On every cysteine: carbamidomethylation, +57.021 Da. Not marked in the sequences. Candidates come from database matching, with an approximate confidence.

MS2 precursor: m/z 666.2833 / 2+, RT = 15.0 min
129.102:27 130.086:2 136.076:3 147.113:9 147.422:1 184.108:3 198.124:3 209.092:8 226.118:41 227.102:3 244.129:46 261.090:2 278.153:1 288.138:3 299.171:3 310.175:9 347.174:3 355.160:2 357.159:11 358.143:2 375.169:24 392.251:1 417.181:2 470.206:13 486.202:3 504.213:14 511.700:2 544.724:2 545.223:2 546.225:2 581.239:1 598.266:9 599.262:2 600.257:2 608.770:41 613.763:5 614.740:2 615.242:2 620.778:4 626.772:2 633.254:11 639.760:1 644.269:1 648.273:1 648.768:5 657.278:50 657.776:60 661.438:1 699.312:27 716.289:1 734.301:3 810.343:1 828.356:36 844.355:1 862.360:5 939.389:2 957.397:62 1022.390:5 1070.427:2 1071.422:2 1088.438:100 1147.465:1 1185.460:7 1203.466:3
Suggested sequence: DKMEETQCYK, 99%
Modified residues: only the fixed ones; Chemical formula: C54H86N14O21S2; Intensity explained: 92%; Bonds covered: 9 of 9; Observed mass: 1330.552 Da
Peak labels:
129.102 27 y1-H2O
130.086 2 y1-NH3
136.076 3 Y immonium
147.113 9 y1
147.422 1 ?
184.108 3 ?
198.124 3 ?
209.092 8 ?
226.118 41 b2-H2O
227.102 3 b2-NH3
244.129 46 b2
261.090 2 int(ME)
278.153 1 ?
288.138 3 ?
299.171 3 ?
310.175 9 y2
347.174 3 a3
355.160 2 ?
357.159 11 b3-H2O
358.143 2 b3-NH3
375.169 24 b3
392.251 1 ?
417.181 2 ?
470.206 13 y3
486.202 3 b4-H2O
504.213 14 b4
511.700 2 b8^2
544.724 2 y8^2
545.223 2 y8^2 M+1
546.225 2 ?
581.239 1 y4-NH3
598.266 9 y4
599.262 2 ?
600.257 2 y9-NH3^2
608.770 41 y9^2
613.763 5 ?
614.740 2 ?
615.242 2 b5-H2O
620.778 4 ?
626.772 2 ?
633.254 11 b5
639.760 1 ?
644.269 1 ?
648.273 1 ?
648.768 5 ?
657.278 50 precursor-H2O^2
657.776 60 precursor-NH3^2
661.438 1 ?
699.312 27 y5
716.289 1 b6-H2O
734.301 3 b6
810.343 1 y6-H2O
828.356 36 y6
844.355 1 b7-H2O
862.360 5 b7
939.389 2 y7-H2O
957.397 62 y7
1022.390 5 b8
1070.427 2 y8-H2O
1071.422 2 y8-H2O M+1
1088.438 100 y8
1147.465 1 ?
1185.460 7 b9
1203.466 3 ?

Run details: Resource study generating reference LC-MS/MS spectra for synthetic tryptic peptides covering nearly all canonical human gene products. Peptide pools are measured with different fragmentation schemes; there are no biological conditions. Experimental condition: run type: standard. Fragmentation method: HCD. Sample: chemically synthesised peptides.